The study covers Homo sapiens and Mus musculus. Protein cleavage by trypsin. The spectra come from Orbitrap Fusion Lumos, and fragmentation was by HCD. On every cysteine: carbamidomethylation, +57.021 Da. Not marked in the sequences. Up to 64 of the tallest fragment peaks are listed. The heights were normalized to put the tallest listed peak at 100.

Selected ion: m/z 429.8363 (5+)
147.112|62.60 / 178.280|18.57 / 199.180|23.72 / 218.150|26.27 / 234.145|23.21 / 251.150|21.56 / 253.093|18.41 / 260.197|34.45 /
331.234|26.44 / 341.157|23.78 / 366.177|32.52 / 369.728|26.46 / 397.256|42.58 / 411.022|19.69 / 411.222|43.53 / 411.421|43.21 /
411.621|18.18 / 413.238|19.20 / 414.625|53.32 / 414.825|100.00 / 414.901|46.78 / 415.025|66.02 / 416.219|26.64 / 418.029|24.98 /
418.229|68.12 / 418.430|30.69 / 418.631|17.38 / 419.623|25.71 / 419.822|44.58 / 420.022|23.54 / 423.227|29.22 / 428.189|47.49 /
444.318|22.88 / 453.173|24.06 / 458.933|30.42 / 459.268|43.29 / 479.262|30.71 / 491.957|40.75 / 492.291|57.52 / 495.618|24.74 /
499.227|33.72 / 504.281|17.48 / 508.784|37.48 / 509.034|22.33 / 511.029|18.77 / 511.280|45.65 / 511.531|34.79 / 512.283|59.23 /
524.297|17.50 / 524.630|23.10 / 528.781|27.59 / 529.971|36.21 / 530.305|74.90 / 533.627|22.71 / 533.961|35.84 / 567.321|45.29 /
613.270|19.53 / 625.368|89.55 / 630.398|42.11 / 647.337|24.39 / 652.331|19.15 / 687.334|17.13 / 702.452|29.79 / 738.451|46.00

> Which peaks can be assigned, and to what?
147.112: y1+
260.197: y2+
397.256: y3+
512.283: y4+
625.368: y5+
738.451: y6+
369.728: y6++
458.933: y11+++
491.957: y12+++
529.971: y13+++
366.177: IDH internal
479.262: HLID internal
459.268: y11+++ M+1
492.291: y12+++ M+1

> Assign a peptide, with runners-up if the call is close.
NERSANVERLTHLIDHLK
Match confidence: secure, 99%
Lower-ranked matches: none found